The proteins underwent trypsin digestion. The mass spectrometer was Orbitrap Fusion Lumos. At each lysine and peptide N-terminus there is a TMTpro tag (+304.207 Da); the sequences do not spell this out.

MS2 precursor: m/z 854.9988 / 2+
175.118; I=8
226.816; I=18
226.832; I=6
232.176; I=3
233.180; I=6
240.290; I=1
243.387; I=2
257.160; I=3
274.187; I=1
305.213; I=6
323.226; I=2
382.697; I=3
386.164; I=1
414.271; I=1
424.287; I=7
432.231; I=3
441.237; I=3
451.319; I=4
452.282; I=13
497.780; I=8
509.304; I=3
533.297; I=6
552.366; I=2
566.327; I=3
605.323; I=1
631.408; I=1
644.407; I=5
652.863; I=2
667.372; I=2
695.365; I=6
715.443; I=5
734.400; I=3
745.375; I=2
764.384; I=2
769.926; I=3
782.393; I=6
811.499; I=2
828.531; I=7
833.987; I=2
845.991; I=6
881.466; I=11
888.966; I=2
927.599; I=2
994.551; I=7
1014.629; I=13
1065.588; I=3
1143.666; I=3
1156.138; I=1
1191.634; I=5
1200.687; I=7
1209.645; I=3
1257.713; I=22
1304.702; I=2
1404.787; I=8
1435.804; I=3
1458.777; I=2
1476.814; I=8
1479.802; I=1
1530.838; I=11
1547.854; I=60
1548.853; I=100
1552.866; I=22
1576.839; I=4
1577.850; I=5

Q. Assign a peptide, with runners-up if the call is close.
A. FGGESVLAGSIIVR
Match confidence: near certain

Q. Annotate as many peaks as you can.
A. 175.118 (y1) | 257.160 (y2-NH3) | 274.187 (y2) | 305.213 (cleaved tag) | 424.287 (a1) | 452.282 (b1) | 509.304 (b2) | 566.327 (b3) | 644.407 (y6) | 667.372 (a4) | 695.365 (b4) | 715.443 (y7) | 764.384 (b5-H2O) | 782.393 (b5) | 811.499 (y8-NH3) | 828.531 (y8) | 845.991 (precursor-H2O^2) | 881.466 (b6) | 927.599 (y9) | 994.551 (b7) | 1014.629 (y10) | 1065.588 (b8) | 1143.666 (y11) | 1191.634 (b10-H2O) | 1200.687 (y12) | 1209.645 (b10) | 1257.713 (y13) | 1304.702 (b11-H2O) | 1435.804 (b12)